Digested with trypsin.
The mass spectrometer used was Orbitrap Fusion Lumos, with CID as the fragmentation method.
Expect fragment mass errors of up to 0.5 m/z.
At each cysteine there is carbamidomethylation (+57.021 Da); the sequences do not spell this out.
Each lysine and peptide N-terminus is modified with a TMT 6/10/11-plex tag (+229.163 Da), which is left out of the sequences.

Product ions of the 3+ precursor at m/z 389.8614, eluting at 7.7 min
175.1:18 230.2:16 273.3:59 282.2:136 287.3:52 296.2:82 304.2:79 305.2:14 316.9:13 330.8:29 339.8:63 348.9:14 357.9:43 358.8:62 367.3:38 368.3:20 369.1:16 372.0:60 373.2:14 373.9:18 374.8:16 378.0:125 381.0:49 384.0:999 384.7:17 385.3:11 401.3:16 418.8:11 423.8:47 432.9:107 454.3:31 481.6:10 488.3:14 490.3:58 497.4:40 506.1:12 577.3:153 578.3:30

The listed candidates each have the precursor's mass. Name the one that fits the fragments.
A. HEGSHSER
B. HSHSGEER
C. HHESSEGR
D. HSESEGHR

Select B (HSHSGEER).

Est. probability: 99%
Annotated peaks: 384.0 precursor-18^3+; 577.3 y5; 432.9 b6^2+; 296.2 b3^2+; 304.2 y2; 339.8 b4^2+; 490.3 y4; 423.8 b6-18^2+; 357.9 y6^2+; 497.4 b7^2+; 367.3 b1; 454.3 b2; 578.3 y5 isotope; 330.8 b4-18^2+